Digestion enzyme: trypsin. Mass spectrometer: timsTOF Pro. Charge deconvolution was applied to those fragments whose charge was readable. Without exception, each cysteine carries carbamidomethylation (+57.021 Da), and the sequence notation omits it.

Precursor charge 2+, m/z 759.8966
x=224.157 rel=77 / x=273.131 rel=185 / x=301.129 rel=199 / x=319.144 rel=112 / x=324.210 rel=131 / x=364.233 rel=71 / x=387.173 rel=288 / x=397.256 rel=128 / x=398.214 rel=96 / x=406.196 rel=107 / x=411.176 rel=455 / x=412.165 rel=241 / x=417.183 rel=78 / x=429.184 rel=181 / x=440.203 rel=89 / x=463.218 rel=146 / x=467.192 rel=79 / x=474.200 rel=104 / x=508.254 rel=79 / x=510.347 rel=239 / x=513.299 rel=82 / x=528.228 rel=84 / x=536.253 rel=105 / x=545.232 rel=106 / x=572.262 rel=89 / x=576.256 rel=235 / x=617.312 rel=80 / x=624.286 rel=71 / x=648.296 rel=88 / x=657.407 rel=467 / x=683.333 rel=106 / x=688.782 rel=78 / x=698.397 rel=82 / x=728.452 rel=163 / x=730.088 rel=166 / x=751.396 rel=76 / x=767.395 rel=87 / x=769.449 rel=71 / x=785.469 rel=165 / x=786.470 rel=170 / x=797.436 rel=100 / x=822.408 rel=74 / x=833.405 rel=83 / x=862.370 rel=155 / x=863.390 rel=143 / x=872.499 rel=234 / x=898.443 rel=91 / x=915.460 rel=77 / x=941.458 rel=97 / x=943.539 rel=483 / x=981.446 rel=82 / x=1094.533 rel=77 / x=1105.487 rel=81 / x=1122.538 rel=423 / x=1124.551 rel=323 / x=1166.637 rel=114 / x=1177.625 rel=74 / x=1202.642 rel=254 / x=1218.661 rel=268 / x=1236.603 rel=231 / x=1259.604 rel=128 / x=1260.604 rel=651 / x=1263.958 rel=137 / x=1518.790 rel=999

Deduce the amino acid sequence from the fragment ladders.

At charge 2+, a precursor m/z of 759.8966 gives a neutral mass of 1517.779 Da.

y ladder as read from the C-terminus, with water plus a proton (19.018) as the base:
y? 397.256: +378.238 = unidentified residues
y? 510.347: +113.091 = L/I
y? 657.407: +147.060 = F
y? 728.452: +71.045 = A
y? 785.469: +57.017 = G
y? 872.499: +87.030 = S
y? 943.539: +71.040 = A
y? 1218.661: +275.122 = a gap consistent with F + Q, or K + M(+15.99)
From the final y ion to the full peptide (MH+): 300.12 = a gap consistent with H + Y, or N + W

b series, read from the N-terminus, starting from a proton (1.007):
b2 301.129: +300.122 = a gap consistent with H + Y, or N + W
b3 429.184: +128.055 = Q
b4 576.256: +147.072 = F
b? 862.370: +286.114 = unidentified residues
b? 1122.538: +260.168 = a gap consistent with F + L/I
b? 1259.604: +137.066 = H
From the last b ion to the whole peptide (MH+, less water): 241.17 = a gap consistent with K + L/I

So far the sequence reads [300.122 Da]QFASGAFLH[241.17 Da], with masses in place of the unread parts. L stands for leucine or isoleucine, which have the same mass.

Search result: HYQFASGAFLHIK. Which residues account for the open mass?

300.122 = HY (calculated 300.122)
241.17 = IK (calculated 241.179)
Whole peptide: calculated 1517.778 Da, measured 1517.779.

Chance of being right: 99%
Fragment annotation: 397.256: y3; 510.347: y4; 657.407: y5; 728.452: y6; 785.469: y7; 872.499: y8; 943.539: y9; 1218.661: y11; 301.129: b2; 429.184: b3; 576.256: b4; 862.370: b8; 1122.538: b10; 1259.604: b11; 411.176: b3-H2O; 412.165: b3-NH3; 387.173: b7-H2O++; 273.131: a2; 751.396: precursor-NH3++; 1518.790: precursor; 364.233: int. LHI